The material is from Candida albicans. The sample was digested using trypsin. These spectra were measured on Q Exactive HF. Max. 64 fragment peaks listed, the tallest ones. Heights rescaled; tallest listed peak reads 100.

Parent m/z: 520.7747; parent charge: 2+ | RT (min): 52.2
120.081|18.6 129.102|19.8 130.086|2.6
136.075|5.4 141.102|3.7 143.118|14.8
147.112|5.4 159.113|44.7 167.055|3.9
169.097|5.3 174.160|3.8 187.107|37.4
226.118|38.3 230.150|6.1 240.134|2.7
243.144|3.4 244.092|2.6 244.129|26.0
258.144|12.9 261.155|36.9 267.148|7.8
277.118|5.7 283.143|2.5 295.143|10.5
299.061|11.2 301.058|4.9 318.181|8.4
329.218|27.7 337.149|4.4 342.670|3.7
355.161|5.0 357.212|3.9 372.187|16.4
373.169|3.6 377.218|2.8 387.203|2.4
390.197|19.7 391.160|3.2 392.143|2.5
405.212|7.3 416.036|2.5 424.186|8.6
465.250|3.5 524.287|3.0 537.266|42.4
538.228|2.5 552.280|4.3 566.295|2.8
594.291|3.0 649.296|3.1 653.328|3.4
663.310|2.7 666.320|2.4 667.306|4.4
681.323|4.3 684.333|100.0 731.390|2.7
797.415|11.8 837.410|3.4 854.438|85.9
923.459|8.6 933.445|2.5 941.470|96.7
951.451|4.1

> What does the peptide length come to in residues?
Length: 9 residues.

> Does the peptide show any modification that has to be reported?
No modification to report.

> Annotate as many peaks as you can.
147.11 = y1 +K, 261.16 = y2 +N, 390.20 = y3 +E, 537.27 = y4 +F, 684.33 = y5 +F, 342.67 = y5^2, 797.42 = y6 +I, 854.44 = y7 +G, 941.47 = y8 +S, 187.11 = b2 +VS, 244.13 = b3 +G, 357.21 = b4 +I, 129.10 = y1-H2O, 130.09 = y1-NH3, 243.14 = y2-H2O, 372.19 = y3-H2O, 373.17 = y3-NH3, 666.32 = y5-H2O, 667.31 = y5-NH3, 837.41 = y7-NH3, 923.46 = y8-H2O, 169.10 = b2-H2O, 226.12 = b3-H2O, 159.11 = a2, 329.22 = a4, 240.13 = int. SGI-H2O, 244.09 = int. EN, 258.14 = int. SGI, 267.15 = int. FF-CO, 277.12 = int. FE, 295.14 = int. FF, 318.18 = int. GIF, 391.16 = int. FEN, 405.21 = int. SGIF, 424.19 = int. FFE, 465.25 = int. GIFF, 538.23 = int. FFEN, 120.08 = imm F

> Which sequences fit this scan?
VSGIFFENK (confidence 99%)

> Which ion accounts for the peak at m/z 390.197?
Peak m/z 390.197 -> y3: the last 3 residues (ENK), charge 1+.

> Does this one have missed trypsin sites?
Missed cleavages: none.

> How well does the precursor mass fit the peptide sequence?
Against the calculated m/z of 520.7742, the error is +1.0 ppm.